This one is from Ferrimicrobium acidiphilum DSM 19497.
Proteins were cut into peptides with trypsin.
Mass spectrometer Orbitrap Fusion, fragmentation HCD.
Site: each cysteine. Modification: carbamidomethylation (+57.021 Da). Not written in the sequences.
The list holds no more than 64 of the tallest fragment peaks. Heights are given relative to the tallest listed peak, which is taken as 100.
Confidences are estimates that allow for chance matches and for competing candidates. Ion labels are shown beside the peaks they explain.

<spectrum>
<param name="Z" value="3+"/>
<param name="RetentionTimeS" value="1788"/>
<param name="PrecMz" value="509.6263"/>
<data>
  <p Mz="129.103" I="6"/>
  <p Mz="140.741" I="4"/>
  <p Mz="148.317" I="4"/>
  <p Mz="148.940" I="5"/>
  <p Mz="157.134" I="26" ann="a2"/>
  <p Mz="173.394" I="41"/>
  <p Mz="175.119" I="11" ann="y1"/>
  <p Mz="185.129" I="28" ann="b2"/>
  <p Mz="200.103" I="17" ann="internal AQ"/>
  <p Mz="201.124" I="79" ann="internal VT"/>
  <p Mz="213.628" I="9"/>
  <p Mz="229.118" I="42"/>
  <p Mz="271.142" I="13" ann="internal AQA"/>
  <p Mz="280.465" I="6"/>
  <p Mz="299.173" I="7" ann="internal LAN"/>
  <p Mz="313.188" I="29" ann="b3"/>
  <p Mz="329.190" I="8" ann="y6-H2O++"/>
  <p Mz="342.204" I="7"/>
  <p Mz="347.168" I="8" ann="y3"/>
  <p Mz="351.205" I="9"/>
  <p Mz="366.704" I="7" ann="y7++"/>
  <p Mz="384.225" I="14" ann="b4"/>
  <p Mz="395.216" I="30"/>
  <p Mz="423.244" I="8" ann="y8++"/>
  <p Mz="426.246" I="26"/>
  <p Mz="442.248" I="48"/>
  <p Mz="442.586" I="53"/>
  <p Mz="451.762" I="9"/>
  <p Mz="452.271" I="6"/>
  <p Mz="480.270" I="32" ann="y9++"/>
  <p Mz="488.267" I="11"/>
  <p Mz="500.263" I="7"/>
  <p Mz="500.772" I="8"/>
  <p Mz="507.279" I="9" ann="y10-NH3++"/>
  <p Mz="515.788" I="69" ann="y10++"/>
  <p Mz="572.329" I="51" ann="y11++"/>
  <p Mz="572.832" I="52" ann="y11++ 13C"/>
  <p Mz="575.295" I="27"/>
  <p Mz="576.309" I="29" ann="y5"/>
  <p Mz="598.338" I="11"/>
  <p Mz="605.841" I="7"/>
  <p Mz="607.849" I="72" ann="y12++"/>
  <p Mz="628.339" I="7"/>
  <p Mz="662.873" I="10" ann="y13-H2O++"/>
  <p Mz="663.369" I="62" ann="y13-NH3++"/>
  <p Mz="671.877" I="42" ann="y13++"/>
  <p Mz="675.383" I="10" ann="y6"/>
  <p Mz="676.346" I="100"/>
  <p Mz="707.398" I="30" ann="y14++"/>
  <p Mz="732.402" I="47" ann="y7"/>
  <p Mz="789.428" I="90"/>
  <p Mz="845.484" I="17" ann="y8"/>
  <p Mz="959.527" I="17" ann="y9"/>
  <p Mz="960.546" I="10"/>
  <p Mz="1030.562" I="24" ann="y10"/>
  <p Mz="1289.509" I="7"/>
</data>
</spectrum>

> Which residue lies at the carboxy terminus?
Arginine, symbol R.

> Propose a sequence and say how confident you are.
LAQALANLGVTKGDR
Reliability: high, 99%
Runners-up: nothing close